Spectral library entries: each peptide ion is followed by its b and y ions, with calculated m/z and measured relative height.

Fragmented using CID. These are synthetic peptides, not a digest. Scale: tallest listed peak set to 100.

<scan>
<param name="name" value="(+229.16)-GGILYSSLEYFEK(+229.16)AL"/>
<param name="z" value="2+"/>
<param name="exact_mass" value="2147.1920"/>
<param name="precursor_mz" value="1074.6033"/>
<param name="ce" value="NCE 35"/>
<ions>
<pt productMz="344.213" i="17" annotation="b2+"/>
<pt productMz="457.297" i="25" annotation="b3+"/>
<pt productMz="560.397" i="19" annotation="y3+"/>
<pt productMz="564.811" i="8" annotation="y7++"/>
<pt productMz="570.381" i="33" annotation="b4+"/>
<pt productMz="689.440" i="11" annotation="y4+"/>
<pt productMz="708.385" i="6" annotation="y10++"/>
<pt productMz="733.445" i="33" annotation="b5+"/>
<pt productMz="789.916" i="22" annotation="y11++"/>
<pt productMz="820.477" i="22" annotation="b6+"/>
<pt productMz="836.508" i="28" annotation="y5+"/>
<pt productMz="846.458" i="39" annotation="y12++"/>
<pt productMz="903.000" i="14" annotation="y13++"/>
<pt productMz="907.509" i="25" annotation="b7+"/>
<pt productMz="931.511" i="11" annotation="y14++"/>
<pt productMz="973.537" i="64" annotation="b13++"/>
<pt productMz="999.571" i="61" annotation="y6+"/>
<pt productMz="1009.056" i="100" annotation="b14++"/>
<pt productMz="1020.593" i="22" annotation="b8+"/>
<pt productMz="1128.614" i="25" annotation="y7+"/>
<pt productMz="1149.635" i="19" annotation="b9+"/>
<pt productMz="1241.698" i="19" annotation="y8+"/>
<pt productMz="1312.699" i="17" annotation="b10+"/>
<pt productMz="1328.730" i="22" annotation="y9+"/>
<pt productMz="1415.762" i="31" annotation="y10+"/>
<pt productMz="1459.767" i="8" annotation="b11+"/>
<pt productMz="1578.825" i="33" annotation="y11+"/>
<pt productMz="1588.810" i="8" annotation="b12+"/>
<pt productMz="1691.909" i="11" annotation="y12+"/>
<pt productMz="1804.993" i="6" annotation="y13+"/>
</ions>
</scan>

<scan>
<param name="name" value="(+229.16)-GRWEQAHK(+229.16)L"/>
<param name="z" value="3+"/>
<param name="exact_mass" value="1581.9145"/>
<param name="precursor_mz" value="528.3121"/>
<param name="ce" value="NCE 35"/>
<ions>
<pt productMz="222.150" i="6" annotation="b2++"/>
<pt productMz="287.192" i="4" annotation="b1+"/>
<pt productMz="313.713" i="21" annotation="y3++"/>
<pt productMz="315.190" i="13" annotation="b3++"/>
<pt productMz="349.232" i="9" annotation="y4++"/>
<pt productMz="379.711" i="87" annotation="b4++"/>
<pt productMz="413.261" i="9" annotation="y5++"/>
<pt productMz="443.293" i="72" annotation="b2+"/>
<pt productMz="477.782" i="19" annotation="y6++"/>
<pt productMz="479.259" i="66" annotation="b6++"/>
<pt productMz="489.360" i="100" annotation="y2+"/>
<pt productMz="547.788" i="34" annotation="b7++"/>
<pt productMz="570.822" i="9" annotation="y7++"/>
<pt productMz="626.419" i="45" annotation="y3+"/>
<pt productMz="629.372" i="2" annotation="b3+"/>
<pt productMz="648.872" i="23" annotation="y8++"/>
<pt productMz="697.456" i="36" annotation="y4+"/>
<pt productMz="758.415" i="9" annotation="b4+"/>
<pt productMz="825.514" i="28" annotation="y5+"/>
<pt productMz="886.473" i="6" annotation="b5+"/>
<pt productMz="954.557" i="2" annotation="y6+"/>
<pt productMz="957.510" i="6" annotation="b6+"/>
<pt productMz="1094.569" i="4" annotation="b7+"/>
<pt productMz="1140.636" i="2" annotation="y7+"/>
</ions>
</scan>

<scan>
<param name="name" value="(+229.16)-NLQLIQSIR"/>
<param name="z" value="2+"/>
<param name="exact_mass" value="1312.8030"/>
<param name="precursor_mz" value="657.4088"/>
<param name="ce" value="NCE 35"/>
<ions>
<pt productMz="288.203" i="6" annotation="y2+"/>
<pt productMz="344.213" i="64" annotation="b1+"/>
<pt productMz="375.235" i="17" annotation="y3+"/>
<pt productMz="429.264" i="18" annotation="y7++"/>
<pt productMz="457.297" i="47" annotation="b2+"/>
<pt productMz="485.806" i="4" annotation="y8++"/>
<pt productMz="503.294" i="29" annotation="y4+"/>
<pt productMz="585.356" i="74" annotation="b3+"/>
<pt productMz="616.378" i="58" annotation="y5+"/>
<pt productMz="698.440" i="100" annotation="b4+"/>
<pt productMz="729.462" i="40" annotation="y6+"/>
<pt productMz="811.524" i="93" annotation="b5+"/>
<pt productMz="857.520" i="65" annotation="y7+"/>
<pt productMz="939.582" i="63" annotation="b6+"/>
<pt productMz="970.604" i="62" annotation="y8+"/>
<pt productMz="1026.615" i="35" annotation="b7+"/>
<pt productMz="1139.699" i="16" annotation="b8+"/>
</ions>
</scan>

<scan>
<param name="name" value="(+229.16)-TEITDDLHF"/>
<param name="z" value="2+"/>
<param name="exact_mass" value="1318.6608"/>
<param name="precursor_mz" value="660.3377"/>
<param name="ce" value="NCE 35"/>
<ions>
<pt productMz="303.145" i="19" annotation="y2+"/>
<pt productMz="331.218" i="1" annotation="b1+"/>
<pt productMz="416.229" i="27" annotation="y3+"/>
<pt productMz="460.260" i="5" annotation="b2+"/>
<pt productMz="531.256" i="9" annotation="y4+"/>
<pt productMz="573.345" i="4" annotation="b3+"/>
<pt productMz="577.798" i="82" annotation="b8++"/>
<pt productMz="646.283" i="3" annotation="y5+"/>
<pt productMz="674.392" i="2" annotation="b4+"/>
<pt productMz="747.331" i="2" annotation="y6+"/>
<pt productMz="789.419" i="18" annotation="b5+"/>
<pt productMz="860.415" i="4" annotation="y7+"/>
<pt productMz="904.446" i="89" annotation="b6+"/>
<pt productMz="989.457" i="2" annotation="y8+"/>
<pt productMz="1017.530" i="100" annotation="b7+"/>
</ions>
</scan>

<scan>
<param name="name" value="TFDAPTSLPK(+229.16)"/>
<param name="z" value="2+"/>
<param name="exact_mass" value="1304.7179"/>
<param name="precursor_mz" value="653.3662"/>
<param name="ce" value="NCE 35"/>
<ions>
<pt productMz="249.123" i="3" annotation="b2+"/>
<pt productMz="364.150" i="8" annotation="b3+"/>
<pt productMz="376.276" i="8" annotation="y1+"/>
<pt productMz="435.187" i="9" annotation="b4+"/>
<pt productMz="436.276" i="21" annotation="y6++"/>
<pt productMz="471.795" i="3" annotation="y7++"/>
<pt productMz="473.328" i="100" annotation="y2+"/>
<pt productMz="529.308" i="2" annotation="y8++"/>
<pt productMz="532.240" i="1" annotation="b5+"/>
<pt productMz="586.413" i="13" annotation="y3+"/>
<pt productMz="633.288" i="3" annotation="b6+"/>
<pt productMz="673.445" i="7" annotation="y4+"/>
<pt productMz="720.320" i="5" annotation="b7+"/>
<pt productMz="774.492" i="3" annotation="y5+"/>
<pt productMz="833.404" i="33" annotation="b8+"/>
<pt productMz="871.545" i="32" annotation="y6+"/>
<pt productMz="930.457" i="2" annotation="b9+"/>
<pt productMz="942.582" i="1" annotation="y7+"/>
<pt productMz="1057.609" i="2" annotation="y8+"/>
</ions>
</scan>

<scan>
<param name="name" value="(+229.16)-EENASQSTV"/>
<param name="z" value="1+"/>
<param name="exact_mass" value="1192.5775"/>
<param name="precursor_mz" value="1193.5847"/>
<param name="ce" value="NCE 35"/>
<ions>
<pt productMz="359.213" i="12" annotation="b1+"/>
<pt productMz="488.255" i="40" annotation="b2+"/>
<pt productMz="602.298" i="15" annotation="b3+"/>
<pt productMz="673.335" i="52" annotation="b4+"/>
<pt productMz="760.367" i="50" annotation="b5+"/>
<pt productMz="835.379" i="7" annotation="y8+"/>
<pt productMz="888.426" i="100" annotation="b6+"/>
<pt productMz="975.458" i="89" annotation="b7+"/>
<pt productMz="1076.506" i="97" annotation="b8+"/>
</ions>
</scan>

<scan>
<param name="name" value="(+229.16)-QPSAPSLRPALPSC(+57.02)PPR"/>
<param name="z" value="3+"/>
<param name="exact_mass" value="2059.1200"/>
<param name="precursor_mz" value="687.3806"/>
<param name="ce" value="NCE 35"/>
<ions>
<pt productMz="357.174" i="1" annotation="y6++"/>
<pt productMz="358.229" i="16" annotation="b1+"/>
<pt productMz="369.224" i="2" annotation="y3+"/>
<pt productMz="533.814" i="11" annotation="b8++"/>
<pt productMz="542.314" i="2" annotation="b3+"/>
<pt productMz="613.351" i="9" annotation="b4+"/>
<pt productMz="616.287" i="1" annotation="y5+"/>
<pt productMz="617.859" i="2" annotation="b10++"/>
<pt productMz="632.353" i="2" annotation="y11++"/>
<pt productMz="674.401" i="6" annotation="b11++"/>
<pt productMz="675.869" i="3" annotation="y12++"/>
<pt productMz="713.340" i="11" annotation="y6+"/>
<pt productMz="724.396" i="5" annotation="y13++"/>
<pt productMz="759.914" i="2" annotation="y14++"/>
<pt productMz="766.443" i="4" annotation="b13++"/>
<pt productMz="797.435" i="3" annotation="b6+"/>
<pt productMz="803.430" i="2" annotation="y15++"/>
<pt productMz="826.424" i="2" annotation="y7+"/>
<pt productMz="846.459" i="14" annotation="b14++"/>
<pt productMz="851.956" i="100" annotation="y16++"/>
<pt productMz="897.461" i="1" annotation="y8+"/>
<pt productMz="910.520" i="2" annotation="b7+"/>
<pt productMz="943.511" i="5" annotation="b16++"/>
<pt productMz="994.514" i="22" annotation="y9+"/>
</ions>
</scan>